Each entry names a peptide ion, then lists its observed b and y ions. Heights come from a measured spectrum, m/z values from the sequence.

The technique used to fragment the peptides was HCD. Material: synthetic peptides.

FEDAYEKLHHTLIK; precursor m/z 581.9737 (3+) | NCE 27
- 147.113 0.10 = y1
- 260.197 0.06 = y2
- 277.118 0.33 = b2
- 306.197 0.02 = y5²⁺
- 373.281 0.02 = y3
- 374.727 0.02 = y6²⁺
- 392.145 0.10 = b3
- 431.269 0.01 = y7²⁺
- 463.182 0.02 = b4
- 474.329 0.04 = y4
- 495.316 0.04 = y8²⁺
- 559.838 0.05 = y9²⁺
- 567.267 0.01 = b9²⁺
- 611.388 0.07 = y5
- 641.369 0.17 = y10²⁺
- 676.888 0.19 = y11²⁺
- 686.320 0.01 = b11²⁺
- 734.401 1.00 = y12²⁺
- 742.862 0.04 = b12²⁺
- 748.446 0.06 = y6
- 798.923 0.30 = y13²⁺
- 861.531 0.04 = y7
- 989.625 0.02 = y8

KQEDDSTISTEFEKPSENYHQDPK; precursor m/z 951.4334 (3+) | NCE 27
- 147.113 0.05 = y1
- 244.166 1.00 = y2
- 359.193 0.05 = y3
- 487.251 0.05 = y4
- 501.230 0.06 = b4
- 607.775 0.06 = y10²⁺
- 616.257 0.09 = b5
- 671.823 0.06 = y11²⁺
- 691.310 0.03 = b12²⁺
- 809.878 0.05 = y13²⁺
- 901.416 0.05 = y7
- 917.421 0.12 = b8
- 968.440 0.08 = y16²⁺
- 1024.982 0.03 = y17²⁺
- 1075.505 0.05 = y18²⁺
- 1117.491 0.06 = y9
- 1176.535 0.08 = y20²⁺
- 1183.525 0.06 = b20²⁺
- 1214.544 0.57 = y10
- 1234.048 0.06 = y21²⁺
- 1234.543 0.26 = b11
- 1247.554 0.09 = b21²⁺
- 1298.570 0.22 = y22²⁺
- 1305.067 0.82 = b22²⁺
- 1342.639 0.05 = y11
- 1353.594 0.05 = b23²⁺
- 1381.612 0.05 = b12
- 1510.654 0.17 = b13
- 1638.749 0.06 = b14

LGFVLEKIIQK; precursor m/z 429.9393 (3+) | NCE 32
- 147.113 0.51 = y1
- 171.113 0.35 = b2
- 275.171 0.39 = y2
- 315.221 0.05 = y5²⁺
- 318.181 0.15 = b3
- 379.742 0.07 = y6²⁺
- 388.255 0.57 = y3
- 417.250 0.18 = b4
- 436.284 0.64 = y7²⁺
- 485.818 0.66 = y8²⁺
- 501.340 0.44 = y4
- 530.334 0.03 = b5
- 559.353 0.20 = y9²⁺
- 587.863 0.81 = y10²⁺
- 629.434 0.52 = y5
- 659.376 0.03 = b6
- 758.477 0.77 = y6
- 787.471 0.26 = b7
- 871.561 1.00 = y7
- 900.555 0.15 = b8
- 970.630 0.24 = y8

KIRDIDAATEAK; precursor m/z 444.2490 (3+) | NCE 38
- 147.113 0.65 = y1
- 218.150 1.00 = y2
- 257.161 0.12 = b4²⁺
- 313.703 0.05 = b5²⁺
- 347.193 0.14 = y3
- 371.216 0.15 = b6²⁺
- 398.287 0.04 = b3
- 406.735 0.15 = b7²⁺
- 442.253 0.07 = b8²⁺
- 448.240 0.33 = y4
- 513.314 0.27 = b4
- 519.277 0.27 = y5
- 590.314 0.17 = y6
- 592.817 0.05 = b11²⁺
- 601.822 0.10 = y11²⁺
- 626.398 0.10 = b5
- 705.341 0.11 = y7
- 741.425 0.48 = b6
- 812.462 0.26 = b7
- 883.500 0.15 = b8